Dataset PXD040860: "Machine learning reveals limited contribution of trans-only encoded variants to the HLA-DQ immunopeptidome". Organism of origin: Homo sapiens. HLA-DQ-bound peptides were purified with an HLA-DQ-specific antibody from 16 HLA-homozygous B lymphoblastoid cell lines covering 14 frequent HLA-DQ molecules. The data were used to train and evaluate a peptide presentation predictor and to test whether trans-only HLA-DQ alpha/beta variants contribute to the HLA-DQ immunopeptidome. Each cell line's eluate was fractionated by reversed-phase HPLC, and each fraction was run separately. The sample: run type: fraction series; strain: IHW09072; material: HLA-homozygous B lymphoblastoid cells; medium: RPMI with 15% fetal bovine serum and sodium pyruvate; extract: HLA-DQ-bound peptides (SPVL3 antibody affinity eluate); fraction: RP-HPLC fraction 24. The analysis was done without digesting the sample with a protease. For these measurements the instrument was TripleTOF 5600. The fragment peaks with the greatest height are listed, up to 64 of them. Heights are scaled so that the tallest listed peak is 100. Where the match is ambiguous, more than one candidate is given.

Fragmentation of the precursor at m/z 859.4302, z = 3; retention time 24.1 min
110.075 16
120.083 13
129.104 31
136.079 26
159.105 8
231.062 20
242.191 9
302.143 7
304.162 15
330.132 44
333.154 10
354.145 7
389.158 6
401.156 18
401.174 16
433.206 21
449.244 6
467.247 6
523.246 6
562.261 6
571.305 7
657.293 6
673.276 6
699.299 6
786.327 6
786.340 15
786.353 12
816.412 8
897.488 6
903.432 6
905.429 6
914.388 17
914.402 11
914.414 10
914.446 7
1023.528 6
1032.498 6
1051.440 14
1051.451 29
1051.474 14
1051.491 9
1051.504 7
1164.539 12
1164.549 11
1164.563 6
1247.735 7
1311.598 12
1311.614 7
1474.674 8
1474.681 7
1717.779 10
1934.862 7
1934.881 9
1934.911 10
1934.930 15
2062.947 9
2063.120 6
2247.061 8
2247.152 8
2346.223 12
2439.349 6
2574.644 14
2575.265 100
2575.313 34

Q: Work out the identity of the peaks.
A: immonium F = 120.083, b2 = 231.062, a3 = 302.143, y2 = 304.162, b3 = 330.132, int. NFA = 333.154, int. SHE = 354.145, b4 = 401.174, y3 = 433.206, y4 = 562.261, y5 = 699.299, y6 = 786.340, y7 = 914.402, y8 = 1051.451, y9 = 1164.539, y10 = 1311.614, y11 = 1474.674, y15 = 1934.911, y18 = 2247.152, y19 = 2346.223

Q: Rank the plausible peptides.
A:
1. DDVALKNFAKYFLHQSHEERE (confident)

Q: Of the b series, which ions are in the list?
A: b2, b3 and b4.

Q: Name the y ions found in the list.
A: y2, y3, y4, y5, y6, y7, y8, y9, y10, y11, y15, y18 and y19.

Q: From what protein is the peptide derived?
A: Ferritin heavy chain (FTH1, P02794), residues 45 to 65.